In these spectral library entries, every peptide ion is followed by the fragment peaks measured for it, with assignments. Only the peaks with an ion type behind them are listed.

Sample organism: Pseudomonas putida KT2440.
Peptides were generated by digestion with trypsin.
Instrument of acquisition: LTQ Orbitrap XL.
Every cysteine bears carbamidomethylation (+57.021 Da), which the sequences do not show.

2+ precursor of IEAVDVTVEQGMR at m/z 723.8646
175.119 124 y1
215.138 497 a2
243.133 999 b2
286.139 37 internal AVD
314.170 790 b3
491.242 32 y4
528.263 36 b5
620.280 152 y5
719.349 205 y6
820.394 665 y7
919.460 271 y8
1034.489 951 y9
1133.560 282 y10
1204.595 496 y11
Posterior probability: 99%

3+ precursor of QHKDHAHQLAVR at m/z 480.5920
110.072 999 H immonium
175.119 159 y1
248.114 86 b2-18
249.097 250 b2-17
266.124 141 b2
362.217 272 y6^2
418.696 36 b7-18^2
437.907 81 y11^3
458.305 215 y4
466.261 136 y8^2
474.588 601 p-18^3
474.919 967 p-17^3
586.365 372 y5
587.825 276 y10^2
723.427 167 y6
Posterior probability: 99%

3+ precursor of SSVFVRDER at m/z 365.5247
84.045 70 E-18 immonium
102.055 219 E immonium
120.081 145 F immonium
147.076 463 a2
159.112 132 internal SV-28
175.072 210 b2
175.119 328 y1
187.108 70 internal SV
304.161 999 y2
411.217 617 y6^2
460.750 614 y7^2
504.265 394 y8^2
518.274 122 internal FVRD
Posterior probability: 99%

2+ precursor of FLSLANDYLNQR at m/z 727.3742
120.081 999 F immonium
173.128 164 internal LS-28
175.119 120 y1
201.123 135 internal LS
233.164 727 a2
261.159 348 b2
303.178 25 y2
330.181 263 b3-18
348.190 220 b3
417.220 120 y3
530.306 63 y4
693.369 291 y5
808.397 110 y6
922.433 441 y7
993.473 589 y8
1106.558 169 y9
1193.584 587 y10
Posterior probability: 99%